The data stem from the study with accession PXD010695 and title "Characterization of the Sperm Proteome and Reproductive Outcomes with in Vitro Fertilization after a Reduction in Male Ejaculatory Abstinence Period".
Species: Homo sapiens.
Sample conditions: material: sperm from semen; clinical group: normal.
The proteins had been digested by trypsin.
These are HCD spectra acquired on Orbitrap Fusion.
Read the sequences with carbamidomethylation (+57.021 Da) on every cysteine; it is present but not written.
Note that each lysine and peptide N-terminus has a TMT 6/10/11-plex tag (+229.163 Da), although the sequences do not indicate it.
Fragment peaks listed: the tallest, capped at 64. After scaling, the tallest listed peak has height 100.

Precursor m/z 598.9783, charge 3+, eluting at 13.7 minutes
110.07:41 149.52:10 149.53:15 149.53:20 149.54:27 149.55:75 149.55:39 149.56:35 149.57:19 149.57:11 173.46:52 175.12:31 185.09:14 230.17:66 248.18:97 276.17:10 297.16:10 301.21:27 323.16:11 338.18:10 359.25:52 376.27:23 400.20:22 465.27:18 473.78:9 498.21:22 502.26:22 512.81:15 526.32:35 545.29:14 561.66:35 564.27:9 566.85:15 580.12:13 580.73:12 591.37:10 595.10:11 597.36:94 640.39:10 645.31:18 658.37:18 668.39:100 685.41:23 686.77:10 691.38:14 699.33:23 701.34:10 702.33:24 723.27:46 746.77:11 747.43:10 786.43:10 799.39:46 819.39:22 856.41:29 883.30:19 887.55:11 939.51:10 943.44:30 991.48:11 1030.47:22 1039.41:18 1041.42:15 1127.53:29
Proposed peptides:
#1 APGAAAPSSGPGPCAAAR: secure, 99%
Mods: only the fixed ones | Elemental formula: C72[13C]4H124N23[15N]O24S | Theoretical neutral mass: 1793.9046 Da | Bond coverage: 12 of 17 | Protein: Phosphatidylinositol 3,4,5-trisphosphate-dependent Rac exchanger 1 protein (PREX1, Q8TCU6) | Residues: 24-41 | Measured neutral mass: 1793.913 Da | Order not shown by the fragments: G3-A4, P13-A17
Identified fragments: 668.39 = b6; 597.36 = b5; 230.17 = cleaved tag; 799.39 = y8; 526.32 = b4; 175.12 = y1; 943.44 = y10; 856.41 = y9; 1127.53 = y12; 301.21 = b1; 702.33 = y7; 699.33 = y16²⁺; 1030.47 = y11; 400.20 = y8²⁺; 645.31 = y6; 323.16 = y6²⁺; 747.43 = b7-H2O; 640.39 = a6; 297.16 = internal PGAA; 939.51 = b9; 564.27 = y12²⁺